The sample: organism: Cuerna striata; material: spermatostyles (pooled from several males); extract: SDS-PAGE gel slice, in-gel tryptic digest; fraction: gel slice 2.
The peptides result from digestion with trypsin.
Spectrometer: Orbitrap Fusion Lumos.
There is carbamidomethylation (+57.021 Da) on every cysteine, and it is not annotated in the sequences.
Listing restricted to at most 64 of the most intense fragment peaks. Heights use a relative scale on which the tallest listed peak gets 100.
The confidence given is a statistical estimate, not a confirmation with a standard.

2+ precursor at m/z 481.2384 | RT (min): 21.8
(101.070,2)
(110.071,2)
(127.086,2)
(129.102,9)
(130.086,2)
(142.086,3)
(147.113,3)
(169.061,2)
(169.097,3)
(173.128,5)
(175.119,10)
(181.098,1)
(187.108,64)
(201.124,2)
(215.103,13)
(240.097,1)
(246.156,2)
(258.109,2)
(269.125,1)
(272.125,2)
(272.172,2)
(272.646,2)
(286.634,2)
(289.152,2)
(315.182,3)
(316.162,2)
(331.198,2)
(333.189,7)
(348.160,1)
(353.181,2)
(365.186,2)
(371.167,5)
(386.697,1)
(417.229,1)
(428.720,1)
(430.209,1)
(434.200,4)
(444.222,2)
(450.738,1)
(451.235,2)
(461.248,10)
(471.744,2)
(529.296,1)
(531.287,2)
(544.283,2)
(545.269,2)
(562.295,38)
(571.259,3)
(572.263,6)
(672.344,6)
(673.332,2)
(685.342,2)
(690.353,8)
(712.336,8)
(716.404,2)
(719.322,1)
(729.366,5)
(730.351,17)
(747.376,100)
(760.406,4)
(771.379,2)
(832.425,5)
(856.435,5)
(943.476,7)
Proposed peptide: DVGQTQSAR
Posterior probability: 99%
Mods: none | Monoisotopic mass: 960.4625 Da | Mass error: -0.2 ppm | Bonds covered: 7 of 8 | Precursor neutral mass: 960.462 Da | Order not fixed by the main ion series: D1-V2
Fragment matches:
mz,ion
747.38,y7
187.11,a2
562.30,y5
730.35,y7-NH3
215.10,b2
175.12,y1
461.25,y4
690.35,y6
333.19,y3
672.34,y6-H2O
729.37,y7-H2O
315.18,y3-H2O
444.22,y4-NH3
673.33,y6-NH3
246.16,y2
316.16,y3-NH3
101.07,imm. Q
272.65,y5-H2O^2+
545.27,y5-NH3
544.28,y5-H2O
272.13,b3
365.19,y7-H2O^2+